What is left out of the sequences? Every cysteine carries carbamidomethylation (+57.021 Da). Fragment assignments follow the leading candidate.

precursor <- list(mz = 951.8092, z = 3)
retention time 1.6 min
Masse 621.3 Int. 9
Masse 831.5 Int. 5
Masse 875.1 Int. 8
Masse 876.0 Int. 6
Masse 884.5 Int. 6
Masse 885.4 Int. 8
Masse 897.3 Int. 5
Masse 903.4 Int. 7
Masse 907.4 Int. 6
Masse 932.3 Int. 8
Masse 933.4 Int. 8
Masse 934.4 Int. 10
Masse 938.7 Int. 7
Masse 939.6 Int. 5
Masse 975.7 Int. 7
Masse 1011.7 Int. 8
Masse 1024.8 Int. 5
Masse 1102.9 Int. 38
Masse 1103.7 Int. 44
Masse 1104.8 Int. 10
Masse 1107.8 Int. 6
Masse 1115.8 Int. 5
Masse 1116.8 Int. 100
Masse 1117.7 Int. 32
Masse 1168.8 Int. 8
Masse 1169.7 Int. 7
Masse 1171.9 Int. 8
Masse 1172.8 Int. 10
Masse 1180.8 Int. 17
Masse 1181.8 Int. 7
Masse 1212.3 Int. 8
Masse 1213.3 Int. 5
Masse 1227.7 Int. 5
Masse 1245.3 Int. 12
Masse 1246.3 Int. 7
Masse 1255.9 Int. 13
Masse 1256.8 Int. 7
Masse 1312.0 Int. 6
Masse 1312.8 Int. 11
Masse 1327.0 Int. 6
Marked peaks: y11 = 1227.7 | y18(2+) = 1011.7 | y20(2+) +PI = 1116.8 | b5 = 621.3 | b7 +PI = 831.5 | b21-H2O(2+) or y21(2+) = 1180.8
Leading candidate: LSYEQPIETYSTN(+0.98)VMGTVHLLETVK - possible, 55% / LSYEQPIETYSTNVMGTVHLLETVK at M+1 - unlikely, 20% / another sequence or form - unlikely, 25%
Neutral mass: 2852.406 Da

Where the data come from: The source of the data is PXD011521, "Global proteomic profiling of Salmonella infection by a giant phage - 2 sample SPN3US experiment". Proteins were digested with trypsin. Instrument used: LTQ Orbitrap Velos. Fragment masses are of low resolution, good to about 0.5 m/z.